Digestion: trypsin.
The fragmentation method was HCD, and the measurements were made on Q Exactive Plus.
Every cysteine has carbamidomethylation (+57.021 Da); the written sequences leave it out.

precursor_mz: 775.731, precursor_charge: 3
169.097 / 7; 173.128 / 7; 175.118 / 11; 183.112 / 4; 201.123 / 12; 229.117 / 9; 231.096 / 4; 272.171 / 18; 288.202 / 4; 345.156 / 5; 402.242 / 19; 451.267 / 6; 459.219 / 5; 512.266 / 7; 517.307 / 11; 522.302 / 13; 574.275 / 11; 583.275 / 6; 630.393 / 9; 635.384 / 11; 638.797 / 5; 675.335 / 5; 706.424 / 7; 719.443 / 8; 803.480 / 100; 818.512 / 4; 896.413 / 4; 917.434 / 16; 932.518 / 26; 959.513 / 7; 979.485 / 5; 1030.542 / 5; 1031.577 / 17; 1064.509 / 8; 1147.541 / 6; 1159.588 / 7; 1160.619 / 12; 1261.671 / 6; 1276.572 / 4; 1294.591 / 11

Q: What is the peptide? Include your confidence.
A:
1. IPTAEYQNFTEVEPALAYLR: confident

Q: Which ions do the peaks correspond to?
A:
* 169.097 = PA internal
* 175.118 = y1
* 201.123 = EV-CO internal
* 229.117 = EV internal
* 231.096 = TE internal
* 288.202 = y2
* 402.242 = y7 2+
* 451.267 = y3
* 512.266 = b5
* 522.302 = y4
* 635.384 = y5
* 675.335 = b6
* 706.424 = y6
* 803.480 = y7
* 917.434 = b8
* 932.518 = y8
* 1031.577 = y9
* 1064.509 = b9
* 1147.541 = b10-H2O
* 1160.619 = y10
* 1261.671 = y11
* 1276.572 = b11-H2O
* 1294.591 = b11

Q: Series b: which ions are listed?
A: b5, b6, b8, b9 and b11.

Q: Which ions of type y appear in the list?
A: y1, y2, y3, y4, y5, y6, y7, y8, y9, y10 and y11.

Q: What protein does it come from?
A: Phosphoribosylamine--glycine ligase (purD, Q8X612), residues 117 to 136.